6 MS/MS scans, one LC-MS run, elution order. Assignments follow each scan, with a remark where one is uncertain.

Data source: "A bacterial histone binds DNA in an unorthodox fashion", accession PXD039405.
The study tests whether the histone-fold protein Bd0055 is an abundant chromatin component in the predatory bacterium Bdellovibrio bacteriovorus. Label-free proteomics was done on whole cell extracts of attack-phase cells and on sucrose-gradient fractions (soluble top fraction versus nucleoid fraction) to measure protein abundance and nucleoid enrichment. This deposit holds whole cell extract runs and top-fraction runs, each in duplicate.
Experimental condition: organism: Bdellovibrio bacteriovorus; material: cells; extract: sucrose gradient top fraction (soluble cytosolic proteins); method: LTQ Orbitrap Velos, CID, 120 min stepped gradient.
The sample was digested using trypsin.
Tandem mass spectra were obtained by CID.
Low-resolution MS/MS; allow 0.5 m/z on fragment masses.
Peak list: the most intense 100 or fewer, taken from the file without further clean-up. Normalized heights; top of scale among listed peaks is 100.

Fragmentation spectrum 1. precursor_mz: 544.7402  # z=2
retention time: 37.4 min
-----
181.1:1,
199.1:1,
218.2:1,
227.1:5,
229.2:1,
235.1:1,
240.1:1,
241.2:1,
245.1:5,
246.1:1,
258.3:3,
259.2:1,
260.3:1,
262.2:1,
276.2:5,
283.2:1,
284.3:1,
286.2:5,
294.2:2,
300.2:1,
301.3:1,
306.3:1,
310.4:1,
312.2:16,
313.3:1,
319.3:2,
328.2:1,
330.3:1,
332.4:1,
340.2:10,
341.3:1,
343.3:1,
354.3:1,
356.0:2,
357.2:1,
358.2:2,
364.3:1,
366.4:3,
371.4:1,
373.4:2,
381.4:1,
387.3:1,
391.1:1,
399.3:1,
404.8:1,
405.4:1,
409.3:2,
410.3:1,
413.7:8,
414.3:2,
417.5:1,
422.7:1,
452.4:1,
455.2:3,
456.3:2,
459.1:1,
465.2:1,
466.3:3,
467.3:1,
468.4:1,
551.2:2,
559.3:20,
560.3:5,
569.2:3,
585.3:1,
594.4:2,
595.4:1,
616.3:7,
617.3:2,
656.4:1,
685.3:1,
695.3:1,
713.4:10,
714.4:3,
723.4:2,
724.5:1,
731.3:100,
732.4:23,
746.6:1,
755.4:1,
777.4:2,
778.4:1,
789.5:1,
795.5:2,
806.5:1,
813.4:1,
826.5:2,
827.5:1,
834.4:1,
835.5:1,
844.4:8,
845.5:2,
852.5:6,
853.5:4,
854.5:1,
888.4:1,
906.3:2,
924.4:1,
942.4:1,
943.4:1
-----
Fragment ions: y2 +EK (276.2); y5 +GPE (559.3); y6 +G (616.3); y7 +N(deam) (731.3); y7++ (366.4); y8 +I (844.4); b2 +ED (245.1); b3 +I (358.2); y2-H2O (258.3); y7-H2O (713.4); y8-H2O (826.5); y8-H2O++ (413.7); b2-H2O (227.1); b3-H2O (340.2); b4-H2O (455.2); b6-H2O (569.2); y5 13C (560.3); y6 13C (617.3); y7 13C (732.4); y8-H2O 13C (827.5); y8 13C (845.5)
Likeliest peptide: EDIN(deam)GGPEEK
Assignment confidence: very strong, 98%
Molecular formula: C44H69N11O21
Precursor mass error: -1.0 ppm

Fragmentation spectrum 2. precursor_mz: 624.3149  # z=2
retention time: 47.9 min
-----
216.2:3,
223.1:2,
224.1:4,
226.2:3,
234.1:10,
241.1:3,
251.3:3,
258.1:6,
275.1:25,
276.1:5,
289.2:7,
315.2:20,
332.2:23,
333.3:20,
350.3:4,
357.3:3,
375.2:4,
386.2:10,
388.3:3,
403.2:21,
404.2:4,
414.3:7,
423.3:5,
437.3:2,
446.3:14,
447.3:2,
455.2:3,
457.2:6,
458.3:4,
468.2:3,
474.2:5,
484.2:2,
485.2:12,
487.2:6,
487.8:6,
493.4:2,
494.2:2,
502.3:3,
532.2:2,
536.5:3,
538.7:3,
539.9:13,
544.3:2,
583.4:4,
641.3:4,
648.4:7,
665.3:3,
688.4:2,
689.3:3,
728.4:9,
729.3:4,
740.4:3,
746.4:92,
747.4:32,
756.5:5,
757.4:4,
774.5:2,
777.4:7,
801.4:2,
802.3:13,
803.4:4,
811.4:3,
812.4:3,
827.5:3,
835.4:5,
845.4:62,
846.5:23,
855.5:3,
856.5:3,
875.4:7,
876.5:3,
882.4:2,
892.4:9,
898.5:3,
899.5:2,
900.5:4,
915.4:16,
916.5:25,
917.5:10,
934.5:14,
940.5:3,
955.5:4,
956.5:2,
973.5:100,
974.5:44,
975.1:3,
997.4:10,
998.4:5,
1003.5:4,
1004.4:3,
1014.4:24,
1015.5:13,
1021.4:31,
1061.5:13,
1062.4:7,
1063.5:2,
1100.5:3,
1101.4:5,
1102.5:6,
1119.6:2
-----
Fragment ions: y2 +SK (234.1); y4 +IV (446.3); y5 +H (583.4); y6 +Y (746.4); y7 +V (845.4); y8 +A (916.5); y9 +G (973.5); b2 +NC(cam) (275.1); b3 +G (332.2); b4 +A (403.2); b5 +V (502.3); b6 +Y (665.3); b7 +H (802.3); b8 +I (915.4); b9 +V (1014.4); b10 +S (1101.4); y6-H2O (728.4); y7-H2O (827.5); y9-H2O (955.5); b2-NH3 (258.1); b4-NH3 (386.2); b5-H2O (484.2); b5-NH3 (485.2); b9-NH3 (997.4); y3-H2O or b3-NH3 (315.2); b4 13C (404.2); y4 13C (447.3); y6 13C (747.4); b7 13C (803.4); y7 13C (846.5); y8 13C (917.5); y9 13C (974.5); b9-NH3 13C (998.4); b9 13C (1015.5)
Likeliest peptide: NC(cam)GAVYHIVSK
Assignment confidence: very strong, 99%
Molecular formula: C54H86N16O16S
Precursor mass error: +1.9 ppm

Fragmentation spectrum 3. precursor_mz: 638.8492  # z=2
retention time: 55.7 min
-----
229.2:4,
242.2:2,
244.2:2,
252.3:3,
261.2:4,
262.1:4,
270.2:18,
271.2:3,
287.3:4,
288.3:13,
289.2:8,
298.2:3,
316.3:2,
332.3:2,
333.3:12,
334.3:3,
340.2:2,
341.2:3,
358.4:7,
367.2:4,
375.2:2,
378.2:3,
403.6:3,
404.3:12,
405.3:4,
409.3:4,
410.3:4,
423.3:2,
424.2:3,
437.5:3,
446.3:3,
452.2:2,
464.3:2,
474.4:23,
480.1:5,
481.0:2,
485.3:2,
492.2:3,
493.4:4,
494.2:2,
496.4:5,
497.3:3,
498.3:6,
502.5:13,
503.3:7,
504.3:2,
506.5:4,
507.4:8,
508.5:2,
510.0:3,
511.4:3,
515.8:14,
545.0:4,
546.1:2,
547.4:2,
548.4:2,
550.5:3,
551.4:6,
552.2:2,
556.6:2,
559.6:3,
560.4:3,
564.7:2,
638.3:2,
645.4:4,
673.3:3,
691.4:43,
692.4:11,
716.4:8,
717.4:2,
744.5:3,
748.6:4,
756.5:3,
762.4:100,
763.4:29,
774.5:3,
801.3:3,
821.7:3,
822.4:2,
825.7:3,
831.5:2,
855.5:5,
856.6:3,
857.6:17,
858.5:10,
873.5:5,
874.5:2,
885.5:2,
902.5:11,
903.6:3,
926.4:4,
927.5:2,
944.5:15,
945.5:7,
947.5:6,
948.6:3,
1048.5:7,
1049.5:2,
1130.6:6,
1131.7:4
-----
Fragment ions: y2 +WK (333.3); y3 +A (404.3); y4 +V (503.3); y6 +ST (691.4); y7 +A (762.4); y8 +K(cam) (947.5); y8++ (474.4); y9 +T (1048.5); b2 +ID (229.2); b6 (673.3); b8 +TV (873.5); b9 +A (944.5); b10 +W (1130.6); y4-H2O (485.3); y7-H2O (744.5); y9-H2O++ (515.8); b4-NH3 (498.3); b7-H2O (756.5); b8-H2O (855.5); y3 13C (405.3); y4 13C (504.3); y6 13C (692.4); y7 13C (763.4); b8-H2O 13C (856.6); b8 13C (874.5); b9 13C (945.5); y8 13C (948.6); y9 13C (1049.5); b10 13C (1131.7)
Likeliest peptide: IDTK(cam)ASTVAWK
Assignment confidence: moderate, 75%

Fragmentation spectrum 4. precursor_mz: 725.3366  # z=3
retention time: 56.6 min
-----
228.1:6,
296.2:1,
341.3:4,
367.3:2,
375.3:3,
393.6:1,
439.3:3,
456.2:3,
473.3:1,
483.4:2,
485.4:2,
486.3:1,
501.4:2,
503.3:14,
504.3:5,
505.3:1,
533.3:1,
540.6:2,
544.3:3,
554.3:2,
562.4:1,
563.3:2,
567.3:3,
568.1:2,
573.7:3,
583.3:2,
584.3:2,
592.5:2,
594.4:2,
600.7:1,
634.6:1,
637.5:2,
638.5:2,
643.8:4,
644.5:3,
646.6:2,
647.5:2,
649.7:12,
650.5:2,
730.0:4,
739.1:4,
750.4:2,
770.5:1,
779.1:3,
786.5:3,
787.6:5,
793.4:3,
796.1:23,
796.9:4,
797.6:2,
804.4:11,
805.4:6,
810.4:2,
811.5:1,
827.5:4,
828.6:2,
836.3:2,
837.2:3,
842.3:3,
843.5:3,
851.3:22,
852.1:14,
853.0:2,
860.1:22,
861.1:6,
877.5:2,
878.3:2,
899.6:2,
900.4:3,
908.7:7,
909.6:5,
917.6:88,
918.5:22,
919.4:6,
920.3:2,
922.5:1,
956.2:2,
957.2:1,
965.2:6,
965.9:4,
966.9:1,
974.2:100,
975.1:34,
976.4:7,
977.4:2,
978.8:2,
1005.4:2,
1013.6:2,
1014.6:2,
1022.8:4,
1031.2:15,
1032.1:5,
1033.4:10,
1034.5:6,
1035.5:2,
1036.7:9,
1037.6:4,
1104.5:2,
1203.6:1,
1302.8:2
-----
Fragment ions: y3 +TVR (375.3); y4 +Q (503.3); y7 +EGD (804.4); y9 +GD (976.4); y10 +G (1033.4); y14++ (796.1); y15++ +Q (860.1); y16++ +D (917.6); y17++ +L (974.2); y17+++ (649.7); y18++ +N (1031.2); b2 +LN (228.1); b3 +L (341.3); b4 +D (456.2); b5 +Q (584.3); b13++ (750.4); b16++ +GDQ (900.4); b5-NH3 (567.3); y15-H2O++ or y15-NH3++ (851.3); y4 13C (504.3); y7 13C (805.4); y9 13C (977.4); y10 13C (1034.5)
Likeliest peptide: LNLDQNEEK(cam)GGDEGDQTVR
Assignment confidence: moderate, 65%
Next best: LNLDQNEE(cam)KGGDEGDQTVR, very weak, 5%
The doubt is over which residue is modified.

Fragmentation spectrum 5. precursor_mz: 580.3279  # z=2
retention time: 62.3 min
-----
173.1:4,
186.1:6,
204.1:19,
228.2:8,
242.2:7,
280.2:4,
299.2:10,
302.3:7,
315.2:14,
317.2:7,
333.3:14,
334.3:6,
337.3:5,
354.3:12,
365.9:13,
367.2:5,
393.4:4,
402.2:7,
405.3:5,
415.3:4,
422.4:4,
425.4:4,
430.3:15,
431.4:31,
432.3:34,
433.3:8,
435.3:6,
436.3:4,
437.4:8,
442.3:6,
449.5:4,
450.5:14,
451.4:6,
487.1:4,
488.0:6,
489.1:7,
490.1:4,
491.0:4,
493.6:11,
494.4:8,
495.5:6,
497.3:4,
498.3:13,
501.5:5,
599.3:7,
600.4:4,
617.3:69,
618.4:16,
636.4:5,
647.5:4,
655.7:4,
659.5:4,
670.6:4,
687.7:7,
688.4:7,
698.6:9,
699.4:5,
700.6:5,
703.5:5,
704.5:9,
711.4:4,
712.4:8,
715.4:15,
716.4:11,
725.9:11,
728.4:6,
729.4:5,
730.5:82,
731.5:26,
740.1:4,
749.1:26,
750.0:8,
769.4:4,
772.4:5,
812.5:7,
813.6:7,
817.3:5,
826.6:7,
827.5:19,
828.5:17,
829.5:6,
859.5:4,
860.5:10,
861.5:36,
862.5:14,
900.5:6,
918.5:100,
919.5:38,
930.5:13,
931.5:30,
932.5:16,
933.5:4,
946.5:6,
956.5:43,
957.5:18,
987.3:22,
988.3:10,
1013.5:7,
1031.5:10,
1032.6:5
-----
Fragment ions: y2 +GK (204.1); y3 +E (333.3); y4 +V (432.3); y5 +K(cam) (617.3); y6 +L (730.5); y6++ (365.9); y7 +M (861.5); y7++ (431.4); y8 +G (918.5); y9 +I (1031.5); b3 +GAI (242.2); b4 +G (299.2); b5 +M (430.3); b7 +LK(cam) (728.4); b8 +V (827.5); b9 +E (956.5); y3-H2O (315.2); y4-NH3 (415.3); y6-H2O (712.4); y8-H2O (900.5); b7-NH3 (711.4); a5 (402.2); y4 13C (433.3); y5 13C (618.4); y6 13C (731.5); y7 13C (862.5); y8 13C (919.5); b9 13C (957.5); y9 13C (1032.6)
Likeliest peptide: GAIGMLK(cam)VEGK
Assignment confidence: strong, 90%
Molecular formula: C50H90N14O15S
Precursor mass error: -1.6 ppm

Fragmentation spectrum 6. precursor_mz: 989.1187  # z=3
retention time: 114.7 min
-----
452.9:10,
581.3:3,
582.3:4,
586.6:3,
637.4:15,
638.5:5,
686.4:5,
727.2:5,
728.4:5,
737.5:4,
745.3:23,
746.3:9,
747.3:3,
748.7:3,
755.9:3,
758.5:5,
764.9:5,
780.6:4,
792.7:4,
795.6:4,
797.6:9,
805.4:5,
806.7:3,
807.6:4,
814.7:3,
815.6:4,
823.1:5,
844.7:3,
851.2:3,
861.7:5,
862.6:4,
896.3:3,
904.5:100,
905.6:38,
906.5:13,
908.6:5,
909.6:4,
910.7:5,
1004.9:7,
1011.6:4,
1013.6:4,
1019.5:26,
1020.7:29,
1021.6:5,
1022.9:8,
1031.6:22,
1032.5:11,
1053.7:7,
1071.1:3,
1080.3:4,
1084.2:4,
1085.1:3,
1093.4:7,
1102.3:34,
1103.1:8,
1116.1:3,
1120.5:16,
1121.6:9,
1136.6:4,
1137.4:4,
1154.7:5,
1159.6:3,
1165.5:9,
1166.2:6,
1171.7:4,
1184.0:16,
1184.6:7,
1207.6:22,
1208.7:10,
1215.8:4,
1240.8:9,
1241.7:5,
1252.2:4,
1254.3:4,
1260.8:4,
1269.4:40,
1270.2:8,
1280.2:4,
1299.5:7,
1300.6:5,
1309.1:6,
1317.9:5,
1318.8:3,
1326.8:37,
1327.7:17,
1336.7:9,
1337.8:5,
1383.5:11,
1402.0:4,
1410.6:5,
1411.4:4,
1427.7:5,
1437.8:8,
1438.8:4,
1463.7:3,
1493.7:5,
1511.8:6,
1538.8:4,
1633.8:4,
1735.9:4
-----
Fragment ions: y5 (637.4); y7 +AV (807.6); y8 +P (904.5); y8++ (452.9); y9 +D (1019.5); y10 +T (1120.5); y11 +S (1207.6); y12 +E (1336.7); y13 +T (1437.8); y14 +T (1538.8); y18++ (1020.7); y19++ +Y (1102.3); y20++ +Y (1184.0); y21++ +N (1240.8); y22++ +G (1269.4); y23++ +N(deam) (1326.8); y24++ +I (1383.5); b12 (1427.7); b13++ +T (764.9); b18++ (1031.6); b21++ +PAV (1165.5); b23++ +TE (1280.2); b7-H2O (745.3); b18-H2O++ or b18-NH3++ (1022.9); y5 13C (638.5); y8 13C (905.6); y10 13C (1121.6); y11 13C (1208.7); y12 13C (1337.8); y13 13C (1438.8)
Likeliest peptide: EAIN(deam)GNYYSNHYTTESTDPAVTEFIK
Assignment confidence: moderate, 65%
Next best: EAINGN(deam)YYSNHYTTESTDPAVTEFIK, very weak, 15%; EAINGNYYSN(deam)HYTTESTDPAVTEFIK, very weak, 10%
The doubt is over which residue is modified.